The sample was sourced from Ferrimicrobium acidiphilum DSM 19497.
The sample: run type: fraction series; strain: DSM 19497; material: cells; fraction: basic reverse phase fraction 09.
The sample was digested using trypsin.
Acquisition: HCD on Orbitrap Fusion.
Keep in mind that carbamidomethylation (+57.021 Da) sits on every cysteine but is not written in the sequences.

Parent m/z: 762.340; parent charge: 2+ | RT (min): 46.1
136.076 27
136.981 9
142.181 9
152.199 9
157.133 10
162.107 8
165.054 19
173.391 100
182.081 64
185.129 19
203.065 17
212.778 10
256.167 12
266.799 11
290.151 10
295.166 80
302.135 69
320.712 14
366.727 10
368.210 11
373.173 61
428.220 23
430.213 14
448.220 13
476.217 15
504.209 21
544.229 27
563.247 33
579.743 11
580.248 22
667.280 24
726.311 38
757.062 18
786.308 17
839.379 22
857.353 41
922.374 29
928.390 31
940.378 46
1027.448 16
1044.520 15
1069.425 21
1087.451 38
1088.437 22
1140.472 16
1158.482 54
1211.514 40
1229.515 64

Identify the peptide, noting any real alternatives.
SDVAMYDSAFAALY, confident

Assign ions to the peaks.
136.076: imm(Y); 157.133: internal AL-28; 182.081: y1; 185.129: internal AL; 203.065: b2; 256.167: internal AAL; 290.151: internal AFA; 295.166: y2; 302.135: b3; 373.173: b4; 476.217: a5; 504.209: b5; 667.280: b6; 922.374: b9-18; 940.378: b9; 1069.425: b10-18; 1087.451: b10; 1140.472: b11-18; 1158.482: b11; 1211.514: b12-18; 1229.515: b12

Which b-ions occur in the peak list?
b2, b3, b4, b5, b6, b9, b10, b11 and b12.

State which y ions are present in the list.
y1 and y2.

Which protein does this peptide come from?
Phage tail sheath protein (FEAC_28460, A0A0D8FR14), residues 304 to 317.